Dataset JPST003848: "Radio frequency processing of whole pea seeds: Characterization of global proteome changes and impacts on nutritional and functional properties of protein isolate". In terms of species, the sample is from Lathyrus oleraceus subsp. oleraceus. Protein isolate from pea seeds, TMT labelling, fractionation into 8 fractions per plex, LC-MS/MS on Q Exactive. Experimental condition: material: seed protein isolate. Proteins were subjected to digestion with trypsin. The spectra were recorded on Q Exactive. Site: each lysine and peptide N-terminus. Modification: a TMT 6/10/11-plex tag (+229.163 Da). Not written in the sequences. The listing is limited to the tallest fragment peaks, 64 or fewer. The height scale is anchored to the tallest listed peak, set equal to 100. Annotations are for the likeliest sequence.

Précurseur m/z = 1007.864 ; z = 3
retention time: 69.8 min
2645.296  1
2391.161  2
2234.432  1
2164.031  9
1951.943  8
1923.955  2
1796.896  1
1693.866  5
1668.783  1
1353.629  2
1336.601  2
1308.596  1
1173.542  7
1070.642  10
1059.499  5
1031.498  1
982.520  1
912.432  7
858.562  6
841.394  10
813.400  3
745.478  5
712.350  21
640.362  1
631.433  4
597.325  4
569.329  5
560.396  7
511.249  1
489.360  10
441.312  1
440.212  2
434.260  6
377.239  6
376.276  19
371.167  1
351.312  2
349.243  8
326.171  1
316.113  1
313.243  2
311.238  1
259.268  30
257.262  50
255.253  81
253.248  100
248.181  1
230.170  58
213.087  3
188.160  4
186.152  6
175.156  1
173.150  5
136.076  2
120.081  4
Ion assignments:
- F immonium, 120.081
- Y immonium, 136.076
- cleaved tag, 230.170
- internal-DEA, 316.113
- internal-PDL, 326.171
- a1, 349.243
- y1, 376.276
- b1, 377.239
- b2, 434.260
- internal-PDLN, 440.212
- y2, 489.360
- internal-PDLNA, 511.249
- y3, 560.396
- a3, 569.329
- b3, 597.325
- y4, 631.433
- b4, 712.350
- y5, 745.478
- a5, 813.400
- b5, 841.394
- y6, 858.562
- b6, 912.432
- a7, 1031.498
- b7, 1059.499
- y8, 1070.642
- b8, 1173.542
- b9, 1336.601
- b10, 1693.866
- a12, 1923.955
- b12, 1951.943
- b14, 2164.031
- b16, 2391.161
What it could be: {"FGYDEAFNYKEEPDLNAALK": "99%"}
Molecular formula: C131[13C]12H212N27[15N]3O41
Matched intensity: 45%
Cleavages seen: 17 of 19
Measured neutral mass: 3020.570 Da
Order not shown by the fragments: P13-D14